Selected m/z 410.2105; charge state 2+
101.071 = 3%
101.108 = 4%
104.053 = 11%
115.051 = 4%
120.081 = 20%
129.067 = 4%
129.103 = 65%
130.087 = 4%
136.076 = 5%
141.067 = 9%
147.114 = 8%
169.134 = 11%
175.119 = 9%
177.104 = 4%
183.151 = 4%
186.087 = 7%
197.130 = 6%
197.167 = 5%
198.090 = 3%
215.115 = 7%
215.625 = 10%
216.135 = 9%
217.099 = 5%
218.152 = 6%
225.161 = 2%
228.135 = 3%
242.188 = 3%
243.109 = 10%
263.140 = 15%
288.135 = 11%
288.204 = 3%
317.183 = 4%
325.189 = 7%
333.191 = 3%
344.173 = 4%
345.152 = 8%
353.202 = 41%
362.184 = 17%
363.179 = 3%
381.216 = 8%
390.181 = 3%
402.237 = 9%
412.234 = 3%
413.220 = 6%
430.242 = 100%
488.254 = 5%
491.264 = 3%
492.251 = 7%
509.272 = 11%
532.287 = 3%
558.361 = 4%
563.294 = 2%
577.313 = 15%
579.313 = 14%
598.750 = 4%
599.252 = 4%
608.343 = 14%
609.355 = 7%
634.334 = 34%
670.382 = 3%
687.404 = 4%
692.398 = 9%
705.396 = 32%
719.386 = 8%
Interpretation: GGAGFPTGR
Match confidence: firm
Runners-up: none
Modifications: none | Chemical formula: C35H54N12O11 | Monoisotopic mass: 818.4035 Da | Precursor mass error: +3.6 ppm | Bonds covered: 6 of 8 | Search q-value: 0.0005 | Order not fixed by the main ion series: T7-G8
Identified fragments: 115.051 [b2]; 120.081 [imm F]; 175.119 [y1]; 186.087 [b3]; 215.115 [y2-NH3]; 215.625 [y4++]; 243.109 [b4]; 333.191 [y3]; 362.184 [a5]; 390.181 [b5]; 412.234 [y4-H2O]; 413.220 [y4-NH3]; 430.242 [y4]; 577.313 [y5]; 634.334 [y6]

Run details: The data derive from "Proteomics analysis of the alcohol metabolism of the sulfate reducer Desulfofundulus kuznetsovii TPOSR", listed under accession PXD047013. The sample under study is from Desulfofundulus sp. TPOSR. The sample: strain: TPOSR (DSM 110707); genome: GCF_011393055.1; material: cells; treatment: lactate (20 mM) as electron donor; time: mid-exponential phase. Enzyme used for proteolysis: trypsin. Measured on Orbitrap Exploris 480 (HCD).